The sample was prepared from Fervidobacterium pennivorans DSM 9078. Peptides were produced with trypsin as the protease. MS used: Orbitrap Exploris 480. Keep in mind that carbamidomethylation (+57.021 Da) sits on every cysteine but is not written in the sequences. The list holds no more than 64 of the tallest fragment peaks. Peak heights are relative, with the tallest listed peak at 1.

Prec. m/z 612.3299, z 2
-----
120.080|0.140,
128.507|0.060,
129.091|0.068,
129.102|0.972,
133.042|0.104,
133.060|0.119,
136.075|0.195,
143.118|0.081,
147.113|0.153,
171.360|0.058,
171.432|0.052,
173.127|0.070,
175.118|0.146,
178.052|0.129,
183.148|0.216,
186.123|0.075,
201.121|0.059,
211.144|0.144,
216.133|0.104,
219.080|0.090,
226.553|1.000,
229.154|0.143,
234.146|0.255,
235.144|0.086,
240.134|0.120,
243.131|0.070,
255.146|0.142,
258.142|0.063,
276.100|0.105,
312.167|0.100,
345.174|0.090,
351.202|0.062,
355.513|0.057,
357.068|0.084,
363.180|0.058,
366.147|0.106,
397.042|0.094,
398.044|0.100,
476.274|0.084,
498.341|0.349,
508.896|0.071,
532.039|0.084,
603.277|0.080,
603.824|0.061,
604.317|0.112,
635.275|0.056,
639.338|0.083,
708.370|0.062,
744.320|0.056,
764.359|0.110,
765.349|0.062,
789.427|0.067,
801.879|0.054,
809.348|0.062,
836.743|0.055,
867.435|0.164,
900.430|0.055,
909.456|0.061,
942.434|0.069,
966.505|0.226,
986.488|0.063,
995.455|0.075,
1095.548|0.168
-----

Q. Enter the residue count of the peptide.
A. It contains 10 residues.

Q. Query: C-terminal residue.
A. K, lysine.

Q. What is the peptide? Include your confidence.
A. KEVVEYLESK (99%)

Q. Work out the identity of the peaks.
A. 129.102 y1-H2O | 234.146 y2 | 966.505 y8 | 136.075 imm Y | 1095.548 y9 | 867.435 y7 | 147.113 y1 | 240.134 b2-H2O | 216.133 y2-H2O | 345.174 y3-H2O | 476.274 y4 | 639.338 y5 | 258.142 b2 | 603.824 prec-NH3²⁺ | 363.180 y3

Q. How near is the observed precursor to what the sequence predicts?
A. The deviation from the calculated m/z of 612.3295 is +0.6 ppm.

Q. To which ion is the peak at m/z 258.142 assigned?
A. Identity of m/z 258.142: b2 - the first 2 residues (KE), charge 1+.

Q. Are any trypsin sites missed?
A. Cleavage was missed after K1, for a total of 1.

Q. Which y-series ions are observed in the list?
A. y1, y2, y3, y4, y5, y7, y8 and y9.